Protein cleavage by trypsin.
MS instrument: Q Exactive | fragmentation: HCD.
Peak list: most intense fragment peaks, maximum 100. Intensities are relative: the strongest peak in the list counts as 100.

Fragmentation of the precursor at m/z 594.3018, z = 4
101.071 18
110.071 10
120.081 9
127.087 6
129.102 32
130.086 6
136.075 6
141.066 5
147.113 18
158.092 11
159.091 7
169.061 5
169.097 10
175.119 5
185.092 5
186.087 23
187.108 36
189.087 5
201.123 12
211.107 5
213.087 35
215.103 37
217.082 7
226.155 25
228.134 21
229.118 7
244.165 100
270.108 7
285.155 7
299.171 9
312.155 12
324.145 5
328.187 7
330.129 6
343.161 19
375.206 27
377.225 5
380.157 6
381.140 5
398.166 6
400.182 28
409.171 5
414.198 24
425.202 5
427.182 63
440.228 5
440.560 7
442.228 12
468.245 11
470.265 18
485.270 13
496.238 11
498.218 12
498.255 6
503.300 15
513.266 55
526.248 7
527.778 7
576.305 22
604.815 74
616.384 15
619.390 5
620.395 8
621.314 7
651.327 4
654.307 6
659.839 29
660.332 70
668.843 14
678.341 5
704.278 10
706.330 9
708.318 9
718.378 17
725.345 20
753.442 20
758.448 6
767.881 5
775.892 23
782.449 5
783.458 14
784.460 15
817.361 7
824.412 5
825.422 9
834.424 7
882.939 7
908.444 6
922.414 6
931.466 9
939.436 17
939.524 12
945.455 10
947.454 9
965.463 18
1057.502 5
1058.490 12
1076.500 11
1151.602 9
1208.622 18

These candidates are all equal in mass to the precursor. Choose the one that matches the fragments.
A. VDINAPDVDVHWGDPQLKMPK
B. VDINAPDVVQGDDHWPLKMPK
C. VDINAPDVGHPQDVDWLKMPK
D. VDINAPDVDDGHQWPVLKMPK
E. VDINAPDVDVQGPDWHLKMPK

E, namely VDINAPDVDVQGPDWHLKMPK. Count the b and y ions that match: 19 for A, 18 for B, 16 for C, 18 for D and 28 for E.

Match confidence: firm
Marked peaks: y2 = 244.165; y10++ = 604.815; y11-NH3++ = 660.332; internal-PDVD = 427.182; b5 = 513.266; b2 = 215.103; a2 = 187.108; internal-PD = 213.087; y1-H2O = 129.102; y11-H2O++ = 659.839; internal-DVQG = 400.182; y3 = 375.206; y2-H2O = 226.155; internal-DINA = 414.198; internal-NA = 186.087; y13++ = 775.892; y9++ = 576.305; internal-IN = 228.134; y6 = 753.442; b7 = 725.345; internal-DIN = 343.161; y10 = 1208.622; y7++ = 470.265; imm Q = 101.071; y1 = 147.113; y12++ = 718.378; b9 = 939.436; y5 = 616.384; y4 = 503.300; y11++ = 668.843; a5 = 485.270; b4 = 442.228; internal-DI-CO = 201.123; internal-PDV = 312.155; y7 = 939.524; internal-NA-CO = 158.092; b5-NH3 = 496.238; imm H = 110.071; internal-AP = 169.097; b7-NH3 = 708.318; y9 = 1151.602; y14++ = 825.422; internal-INA = 299.171; y16++ = 931.466; y16+++ = 621.314; y15++ = 882.939; y8++ = 527.778; b3 = 328.187; imm W = 159.091; internal-VQG = 285.155; internal-PDVDV = 526.248; internal-GPD = 270.108; internal-DI = 229.118; y1-NH3 = 130.086; b9-NH3 = 922.414; internal-NAPD = 398.166; internal-DVD = 330.129; internal-PDVDVQ = 654.307; b8 = 824.412; b4-NH3 = 425.202; internal-WH = 324.145; b19-NH3++ = 1057.502; internal-PD-CO = 185.092; y6++ = 377.225